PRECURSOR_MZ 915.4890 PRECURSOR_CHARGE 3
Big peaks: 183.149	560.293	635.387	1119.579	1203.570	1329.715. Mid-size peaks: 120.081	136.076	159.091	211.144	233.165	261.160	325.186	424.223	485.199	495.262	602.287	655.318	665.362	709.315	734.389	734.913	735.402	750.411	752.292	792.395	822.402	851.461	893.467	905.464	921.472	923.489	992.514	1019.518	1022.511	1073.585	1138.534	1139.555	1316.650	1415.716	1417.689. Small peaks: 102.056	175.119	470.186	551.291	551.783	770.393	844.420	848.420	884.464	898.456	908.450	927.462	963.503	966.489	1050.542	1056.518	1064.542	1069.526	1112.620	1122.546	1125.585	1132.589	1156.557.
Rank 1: LFYAPAAGGPEELVPIPGNTN(+0.98)YAILR
Certainty: secure, 99%
Elemental formula: C128H194N30O37 | Calculated monoisotopic mass: 2743.4221 Da | Organism: Homo sapiens | Precursor neutral mass: 2743.445 Da | Order taken from the database: L1-F2, P5-A7, G8-E12, P15-I16, P17-N19, Y22-L25
Peaks accounted for:
- 175.119: y1+
- 635.387: y5+
- 750.411: y6+
- 851.461: y7+
- 1119.579: y10+
- 560.293: y10++
- 1329.715: y12+
- 665.362: y12++
- 1125.585: y22++
- 261.160: b2+
- 424.223: b3+
- 495.262: b4+
- 734.389: b7+
- 1203.570: b12+
- 1316.650: b13+
- 1415.716: b14+
- 551.291: y10-H2O++
- 551.783: y10-NH3++
- 1056.518: b11-H2O+
- 233.165: a2+
- 183.149: int. PI-CO
- 211.144: int. PI
- 485.199: int. PGNTN(+0.98)
- 102.056: imm(E)
- 120.081: imm(F)
- 136.076: imm(Y)

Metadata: The sample was sourced from Homo sapiens. Experimental condition: material: FFPE prostate tissue; extract: whole cell protein extract; method: super-SILAC spike-in, SAX fractionation, Q Exactive. Proteolysis: trypsin. MS2 fragmentation method: HCD.